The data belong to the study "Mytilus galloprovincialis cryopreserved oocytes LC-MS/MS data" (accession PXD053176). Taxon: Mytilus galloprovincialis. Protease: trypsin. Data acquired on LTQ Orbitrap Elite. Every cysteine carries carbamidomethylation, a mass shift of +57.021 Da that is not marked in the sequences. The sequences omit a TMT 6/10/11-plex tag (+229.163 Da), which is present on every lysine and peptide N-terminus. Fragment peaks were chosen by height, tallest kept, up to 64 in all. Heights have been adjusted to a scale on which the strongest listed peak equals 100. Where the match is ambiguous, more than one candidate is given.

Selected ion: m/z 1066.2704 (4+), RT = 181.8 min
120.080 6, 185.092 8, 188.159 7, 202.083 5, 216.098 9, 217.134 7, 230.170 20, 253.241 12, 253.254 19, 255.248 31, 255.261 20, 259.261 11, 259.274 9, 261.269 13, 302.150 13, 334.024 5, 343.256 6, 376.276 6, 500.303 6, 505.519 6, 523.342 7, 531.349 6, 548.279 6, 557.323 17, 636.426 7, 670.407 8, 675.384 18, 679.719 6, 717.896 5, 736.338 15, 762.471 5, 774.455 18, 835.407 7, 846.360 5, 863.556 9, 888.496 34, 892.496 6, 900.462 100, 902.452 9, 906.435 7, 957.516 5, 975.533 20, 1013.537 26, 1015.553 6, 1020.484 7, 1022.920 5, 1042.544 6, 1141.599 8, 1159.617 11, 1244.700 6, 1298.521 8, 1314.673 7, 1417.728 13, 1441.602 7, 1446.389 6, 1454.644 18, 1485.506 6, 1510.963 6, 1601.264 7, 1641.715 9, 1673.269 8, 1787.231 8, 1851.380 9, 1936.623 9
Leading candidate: LSGSTVNSPSLIISQADFADEGNYICTATNAVGMGTSQR - probable, 90%
Formula: C176[13C]4H290N49[15N]O65S2; Monoisotopic mass: 4261.0470 Da; Mass error: +1.3 ppm; Intensity explained: 26%; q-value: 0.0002; Protein's organism: Mytilus galloprovincialis
Peak assignments:
b7 888.496
tag ion 230.170
b8 975.533
b6 774.455
b5 675.384
y7 736.338
b10 1159.617
b10-H2O 1141.599
y10 1020.484
y9 906.435
y8 835.407
Imm-F 120.080
y5 548.279
b1 343.256
b8-H2O 957.516